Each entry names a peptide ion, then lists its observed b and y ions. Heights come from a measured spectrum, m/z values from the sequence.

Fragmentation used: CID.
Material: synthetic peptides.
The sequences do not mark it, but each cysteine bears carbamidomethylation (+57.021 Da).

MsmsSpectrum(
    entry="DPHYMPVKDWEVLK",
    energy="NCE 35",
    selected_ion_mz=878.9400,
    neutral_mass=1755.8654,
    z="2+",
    peaks={260.197: (1, "y2"), 350.146: (1, "b3"), 359.265: (1, "y3"), 420.689: (1, "b7^2+"), 459.258: (1, "y7^2+"), 484.737: (1, "b8^2+"), 488.308: (1, "y4"), 513.209: (1, "b4"), 542.250: (1, "b9^2+"), 557.319: (1, "y9^2+"), 622.839: (1, "y10^2+"), 635.290: (1, "b10^2+"), 644.250: (1, "b5"), 674.387: (3, "y5"), 699.811: (1, "b11^2+"), 704.371: (1, "y11^2+"), 741.302: (1, "b6"), 749.345: (1, "b12^2+"), 772.900: (33, "y12^2+"), 789.414: (1, "y6"), 805.887: (1, "b13^2+"), 821.427: (100, "y13^2+"), 840.371: (1, "b7"), 917.509: (1, "y7"), 968.466: (1, "b8"), 1016.578: (1, "y8"), 1083.493: (1, "b9"), 1113.630: (5, "y9"), 1244.671: (3, "y10"), 1269.572: (1, "b10"), 1398.615: (1, "b11"), 1407.734: (2, "y11"), 1497.683: (1, "b12"), 1544.793: (1, "y12"), 1610.767: (1, "b13")}
)

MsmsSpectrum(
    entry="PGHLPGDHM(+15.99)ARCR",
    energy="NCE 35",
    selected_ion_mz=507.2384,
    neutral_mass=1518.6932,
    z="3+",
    peaks={155.081: (1, "b2"), 175.119: (2, "y1"), 246.129: (1, "y3^2+"), 280.153: (1, "b6^2+"), 292.140: (10, "b3"), 335.150: (2, "y2"), 337.666: (2, "b7^2+"), 405.224: (28, "b4"), 406.196: (8, "b8^2+"), 423.695: (40, "y6^2+"), 479.714: (6, "b9^2+"), 491.251: (6, "y3"), 502.277: (4, "b5"), 558.245: (100, "y9^2+"), 559.299: (9, "b6"), 593.283: (5, "b11^2+"), 614.787: (29, "y10^2+"), 673.298: (2, "b12^2+"), 674.326: (17, "b7"), 683.317: (4, "y11^2+"), 811.385: (1, "b8"), 846.382: (1, "y6"), 1115.483: (1, "y9")}
)

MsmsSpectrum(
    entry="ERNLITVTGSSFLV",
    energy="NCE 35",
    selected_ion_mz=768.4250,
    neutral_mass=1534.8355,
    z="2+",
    peaks={231.170: (5, "y2"), 286.151: (3, "b2"), 378.239: (4, "y3"), 400.194: (3, "b3"), 464.267: (2, "b8^2+"), 465.271: (3, "y4"), 513.278: (8, "b4"), 536.293: (8, "b10^2+"), 552.303: (5, "y5"), 609.324: (25, "y6"), 626.362: (75, "b5"), 653.344: (59, "b12^2+"), 703.904: (11, "y13^2+"), 709.886: (44, "b13^2+"), 710.372: (100, "y7"), 727.410: (23, "b6"), 809.440: (21, "y8"), 826.478: (76, "b7"), 910.488: (54, "y9"), 927.526: (36, "b8"), 984.547: (9, "b9"), 1023.572: (4, "y10"), 1071.579: (13, "b10"), 1136.656: (2, "y11"), 1158.611: (12, "b11"), 1250.699: (3, "y12"), 1305.680: (26, "b12"), 1406.800: (1, "y13"), 1418.764: (1, "b13")}
)

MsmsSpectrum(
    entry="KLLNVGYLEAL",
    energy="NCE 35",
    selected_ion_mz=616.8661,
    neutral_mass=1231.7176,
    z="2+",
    peaks={203.139: (13, "y2"), 242.186: (1, "b2"), 332.182: (8, "y3"), 355.270: (10, "b3"), 394.737: (1, "b7^2+"), 445.266: (18, "y4"), 451.279: (1, "b8^2+"), 469.313: (7, "b4"), 515.800: (20, "b9^2+"), 551.319: (100, "b10^2+"), 568.382: (32, "b5"), 608.329: (27, "y5"), 625.403: (3, "b6"), 665.350: (21, "y6"), 764.419: (11, "y7"), 788.466: (33, "b7"), 878.462: (19, "y8"), 901.551: (31, "b8"), 991.546: (5, "y9"), 1030.593: (62, "b9"), 1101.630: (21, "b10"), 1104.630: (1, "y10")}
)

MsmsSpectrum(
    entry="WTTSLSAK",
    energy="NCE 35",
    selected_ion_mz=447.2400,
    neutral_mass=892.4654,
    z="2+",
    peaks={147.113: (3, "y1"), 209.637: (1, "y4^2+"), 218.150: (9, "y2"), 253.153: (1, "y5^2+"), 288.134: (32, "b2"), 303.676: (1, "y6^2+"), 305.182: (16, "y3"), 354.200: (1, "y7^2+"), 389.182: (1, "b3"), 418.266: (4, "y4"), 476.214: (1, "b4"), 505.298: (11, "y5"), 589.298: (3, "b5"), 606.346: (100, "y6"), 676.330: (3, "b6"), 707.393: (21, "y7"), 747.367: (3, "b7")}
)

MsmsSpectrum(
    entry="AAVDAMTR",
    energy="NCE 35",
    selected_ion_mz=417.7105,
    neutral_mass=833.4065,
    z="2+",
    peaks={143.081: (19, "b2"), 175.119: (11, "y1"), 239.626: (1, "y4^2+"), 242.150: (24, "b3"), 276.167: (12, "y2"), 297.139: (1, "y5^2+"), 346.673: (78, "y6^2+"), 357.177: (19, "b4"), 382.192: (12, "y7^2+"), 407.207: (23, "y3"), 428.214: (10, "b5"), 478.244: (26, "y4"), 559.254: (8, "b6"), 593.271: (100, "y5"), 660.302: (4, "b7"), 692.340: (82, "y6"), 763.377: (2, "y7")}
)